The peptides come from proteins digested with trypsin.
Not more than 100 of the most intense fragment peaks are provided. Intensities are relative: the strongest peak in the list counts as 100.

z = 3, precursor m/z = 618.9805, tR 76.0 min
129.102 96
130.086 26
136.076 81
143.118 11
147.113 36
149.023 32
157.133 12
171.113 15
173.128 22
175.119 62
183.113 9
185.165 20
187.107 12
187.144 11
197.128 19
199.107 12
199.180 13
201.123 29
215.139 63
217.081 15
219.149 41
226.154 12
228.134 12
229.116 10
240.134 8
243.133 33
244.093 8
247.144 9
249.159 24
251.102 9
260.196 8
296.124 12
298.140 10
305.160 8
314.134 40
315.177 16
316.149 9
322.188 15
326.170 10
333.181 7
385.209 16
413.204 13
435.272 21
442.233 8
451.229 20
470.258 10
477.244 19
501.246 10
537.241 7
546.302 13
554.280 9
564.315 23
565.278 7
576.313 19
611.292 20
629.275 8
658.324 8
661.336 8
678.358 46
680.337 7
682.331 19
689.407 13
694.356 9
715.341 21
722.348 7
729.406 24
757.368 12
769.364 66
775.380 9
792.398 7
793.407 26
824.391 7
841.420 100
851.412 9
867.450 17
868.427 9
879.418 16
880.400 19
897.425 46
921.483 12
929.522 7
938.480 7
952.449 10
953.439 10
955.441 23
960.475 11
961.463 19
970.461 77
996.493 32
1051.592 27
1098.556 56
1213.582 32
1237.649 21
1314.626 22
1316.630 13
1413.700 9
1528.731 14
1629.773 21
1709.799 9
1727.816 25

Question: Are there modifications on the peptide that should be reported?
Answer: No, nothing to report.

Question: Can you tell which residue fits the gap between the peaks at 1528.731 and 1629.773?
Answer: The gap equals 101.042 and corresponds to threonine (T), which has a residue mass of 101.048.

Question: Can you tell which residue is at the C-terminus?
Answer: R, that is, arginine.

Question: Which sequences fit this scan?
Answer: KPTDVTDKEYNELFR
Estimated confidence: very strong, 99%

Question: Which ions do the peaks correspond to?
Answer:
  841.42 y(6)
  136.08 immonium Y
  970.46 y(7)
  175.12 y(1)
  1098.56 y(8)
  678.36 y(5)
  314.13 int. PTD
  996.49 b(9)-H2O
  1213.58 y(9)
  564.32 y(4)
  1314.63 y(10)
  1629.77 y(13)
  435.27 y(3)
  867.45 b(8)-H2O
  322.19 y(2)
  1528.73 y(12)
  413.20 int. PTDV
  546.30 y(4)-H2O
  296.12 int. PTD-H2O
  757.37 b(7)
  226.15 b(2)
  298.14 int. TDV-H2O
  953.44 y(7)-NH3
  952.45 y(7)-H2O
  1709.80 y(14)-NH3
  1413.70 y(11)
  316.15 int. TDV
  442.23 b(4)
  305.16 y(2)-NH3
  629.28 int. PTDVTD
  661.34 y(5)-NH3
  824.39 y(6)-NH3
Likely also present: EIVQSAGFTMR (2+, m/z 619.82): b(2) 243.13, b(4) 470.26, y(5) 611.29, y(6) 682.33, y(7) 769.36, y(8) 897.43